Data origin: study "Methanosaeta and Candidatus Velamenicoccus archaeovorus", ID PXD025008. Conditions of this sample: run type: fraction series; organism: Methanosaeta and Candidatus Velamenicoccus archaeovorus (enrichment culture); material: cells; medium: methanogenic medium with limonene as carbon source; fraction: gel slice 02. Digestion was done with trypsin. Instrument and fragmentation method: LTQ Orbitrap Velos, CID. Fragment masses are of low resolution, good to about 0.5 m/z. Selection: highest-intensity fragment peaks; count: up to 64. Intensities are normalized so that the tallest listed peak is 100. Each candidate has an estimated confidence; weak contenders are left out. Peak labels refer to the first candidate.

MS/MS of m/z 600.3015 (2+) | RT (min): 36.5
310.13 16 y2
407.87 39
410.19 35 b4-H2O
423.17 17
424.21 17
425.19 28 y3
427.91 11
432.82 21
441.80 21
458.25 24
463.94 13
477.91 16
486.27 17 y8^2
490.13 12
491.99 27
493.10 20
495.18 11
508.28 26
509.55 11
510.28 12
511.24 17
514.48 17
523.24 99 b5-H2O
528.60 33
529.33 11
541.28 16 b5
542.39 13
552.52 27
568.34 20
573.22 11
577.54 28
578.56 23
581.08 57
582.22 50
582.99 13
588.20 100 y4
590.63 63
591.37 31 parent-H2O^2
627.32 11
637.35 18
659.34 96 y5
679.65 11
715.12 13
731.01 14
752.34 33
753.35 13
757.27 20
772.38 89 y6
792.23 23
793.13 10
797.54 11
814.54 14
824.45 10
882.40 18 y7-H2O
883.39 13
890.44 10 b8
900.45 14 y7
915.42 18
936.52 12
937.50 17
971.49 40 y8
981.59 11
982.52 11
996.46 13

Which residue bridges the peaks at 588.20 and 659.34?
With a residue mass of 71.04, alanine (A) matches the gap of 71.14.

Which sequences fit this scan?
EVAQLAYDYK (near certain, 99%)

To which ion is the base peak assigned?
m/z 588.20 is assigned as y4, that is, the last 4 residues (YDYK), charge 1+.